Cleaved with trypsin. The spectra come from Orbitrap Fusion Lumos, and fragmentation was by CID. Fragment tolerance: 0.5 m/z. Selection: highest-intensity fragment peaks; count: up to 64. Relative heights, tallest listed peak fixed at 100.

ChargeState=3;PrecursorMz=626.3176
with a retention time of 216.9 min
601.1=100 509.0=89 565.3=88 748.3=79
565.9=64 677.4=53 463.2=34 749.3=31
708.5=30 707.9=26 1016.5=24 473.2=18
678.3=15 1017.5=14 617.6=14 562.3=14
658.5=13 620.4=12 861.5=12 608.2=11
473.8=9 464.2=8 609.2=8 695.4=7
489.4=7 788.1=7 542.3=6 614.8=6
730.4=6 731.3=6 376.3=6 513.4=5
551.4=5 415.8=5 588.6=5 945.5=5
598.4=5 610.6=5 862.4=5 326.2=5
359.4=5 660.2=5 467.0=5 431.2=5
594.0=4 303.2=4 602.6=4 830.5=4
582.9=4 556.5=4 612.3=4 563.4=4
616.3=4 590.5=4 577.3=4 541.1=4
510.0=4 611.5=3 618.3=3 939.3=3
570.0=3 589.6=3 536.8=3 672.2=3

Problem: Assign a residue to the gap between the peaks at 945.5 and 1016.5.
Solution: A residue mass of 71.0, that of alanine (A), matches the observed gap of 71.0.

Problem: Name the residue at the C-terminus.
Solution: Arginine, symbol R.

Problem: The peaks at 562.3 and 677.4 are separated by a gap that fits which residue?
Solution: Delta = 115.1; match: aspartate (D) (residue mass 115.0).

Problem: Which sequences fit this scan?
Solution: [+229.1629]-GAFDPLDAIADVC[+57.0215]QR [99%]

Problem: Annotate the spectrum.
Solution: 303.2 (y2), 463.2 (y3), 562.3 (y4), 677.4 (y5), 748.3 (y6), 861.5 (y7), 467.0 (y8 2+), 830.5 (b6), 945.5 (b7), 473.2 (b7 2+), 1016.5 (b8), 509.0 (b8 2+), 565.3 (b9 2+), 601.1 (b10 2+), 658.5 (b11 2+), 707.9 (b12 2+), 730.4 (y6-H2O), 464.2 (y3 iso1), 563.4 (y4 iso1), 678.3 (y5 iso1), 749.3 (y6 iso1), 862.4 (y7 iso1), 1017.5 (b8 iso1)

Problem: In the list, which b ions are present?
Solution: b6, b7, b8, b9, b10, b11 and b12.

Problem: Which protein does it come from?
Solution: Cysteine sulfinic acid decarboxylase (Csad, Q64611), residues 251 to 265.

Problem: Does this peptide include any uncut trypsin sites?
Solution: No.